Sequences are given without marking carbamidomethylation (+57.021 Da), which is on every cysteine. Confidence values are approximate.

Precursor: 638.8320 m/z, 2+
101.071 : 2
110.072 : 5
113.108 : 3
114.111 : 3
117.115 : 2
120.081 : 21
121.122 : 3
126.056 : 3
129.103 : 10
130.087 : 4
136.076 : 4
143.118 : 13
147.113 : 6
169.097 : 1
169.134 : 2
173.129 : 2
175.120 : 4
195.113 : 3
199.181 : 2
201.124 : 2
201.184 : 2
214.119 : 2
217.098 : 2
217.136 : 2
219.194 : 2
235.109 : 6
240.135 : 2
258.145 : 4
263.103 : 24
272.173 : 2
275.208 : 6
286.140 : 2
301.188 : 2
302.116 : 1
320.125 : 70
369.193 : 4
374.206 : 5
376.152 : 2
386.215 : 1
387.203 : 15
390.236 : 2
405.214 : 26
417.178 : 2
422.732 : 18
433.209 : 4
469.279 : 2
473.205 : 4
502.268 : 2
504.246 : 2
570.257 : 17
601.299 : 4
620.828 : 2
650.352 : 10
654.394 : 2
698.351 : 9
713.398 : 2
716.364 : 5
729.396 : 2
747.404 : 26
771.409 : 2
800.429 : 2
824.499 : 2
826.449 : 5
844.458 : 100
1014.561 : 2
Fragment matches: 147.11 -> y(1) | 275.21 -> y(2) | 390.24 -> y(3) | 650.35 -> y(5) | 747.40 -> y(6) | 374.21 -> y(6)++ | 844.46 -> y(7) | 422.73 -> y(7)++ | 1014.56 -> y(9) | 263.10 -> b(2) | 320.13 -> b(3) | 433.21 -> b(4) | 129.10 -> y(1)-H2O | 130.09 -> y(1)-NH3 | 729.40 -> y(6)-H2O | 826.45 -> y(7)-H2O | 302.12 -> b(3)-H2O | 235.11 -> a(2) | 405.21 -> a(4) | 195.11 -> int. PP | 286.14 -> int. DGI | 376.15 -> int. PYD | 473.21 -> int. PPYD | 504.25 -> int. PYDK | 570.26 -> int. PPPYD | 601.30 -> int. PPYDK | 698.35 -> int. PPPYDK | 120.08 -> immonium F | 136.08 -> immonium Y
Peptide matches:
1. FDGIPPPYDKK (firm, 99%)
Mods: none
Mass error: -0.4 ppm
Share of listed intensity explained: 78%
Backbone bonds with an ion: 8 of 10
Neutral mass: 1275.649 Da

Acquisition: The sample was obtained from Homo sapiens. Method used for fragmentation: HCD.